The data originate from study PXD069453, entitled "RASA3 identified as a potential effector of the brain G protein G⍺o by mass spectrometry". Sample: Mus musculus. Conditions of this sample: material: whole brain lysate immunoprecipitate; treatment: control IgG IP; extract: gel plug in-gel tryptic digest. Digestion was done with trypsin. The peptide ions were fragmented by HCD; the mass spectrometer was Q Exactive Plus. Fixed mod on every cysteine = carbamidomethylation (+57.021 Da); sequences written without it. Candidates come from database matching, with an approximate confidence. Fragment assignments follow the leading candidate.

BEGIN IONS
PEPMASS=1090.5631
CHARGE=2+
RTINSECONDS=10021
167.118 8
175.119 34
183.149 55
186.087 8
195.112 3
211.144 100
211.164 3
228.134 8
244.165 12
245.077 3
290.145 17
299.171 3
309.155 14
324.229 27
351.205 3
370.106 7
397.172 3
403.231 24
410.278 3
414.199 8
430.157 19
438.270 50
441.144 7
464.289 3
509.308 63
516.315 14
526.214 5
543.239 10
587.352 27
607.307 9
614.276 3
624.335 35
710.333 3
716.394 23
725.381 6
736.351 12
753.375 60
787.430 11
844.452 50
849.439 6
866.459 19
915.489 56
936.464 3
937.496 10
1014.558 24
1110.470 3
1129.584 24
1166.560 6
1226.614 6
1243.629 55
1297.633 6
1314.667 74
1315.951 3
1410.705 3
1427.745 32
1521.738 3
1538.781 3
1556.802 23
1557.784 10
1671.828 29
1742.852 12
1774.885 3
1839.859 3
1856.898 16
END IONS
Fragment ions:
175.119  y1 +R
290.145  y2 +D
403.231  y3 +L
516.315  y4 +L
587.352  y5 +A
716.394  y6 +E
787.430  y7 +A
844.452  y8 +G
915.489  y9 +A
1014.558  y10 +V
1129.584  y11 +D
1243.629  y12 +N
1314.667  y13 +A
1427.745  y14 +L
1556.802  y15 +E
1671.828  y16 +D
1742.852  y17 +A
1856.898  y18 +N
211.144  b2 +(+26.02)-AL
324.229  b3 +I
438.270  b4 +N
509.308  b5 +A
624.335  b6 +D
753.375  b7 +E
866.459  b8 +L
937.496  b9 +A
1166.560  b11 +ND
1297.633  y13-NH3
1538.781  y15-H2O
1839.859  y18-NH3
607.307  b6-NH3
736.351  b7-NH3
849.439  b8-NH3
183.149  a2
410.278  a4
725.381  a7
186.087  int NA
228.134  int IN
245.077  int DE
299.171  int INA
414.199  int INAD
430.157  int NADE
Assignment: (+26.02)-ALINADELANDVAGAEALLDR
Conf.: 85%
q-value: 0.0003
Species: Mus musculus
Residues the ladder does not order: A1-L2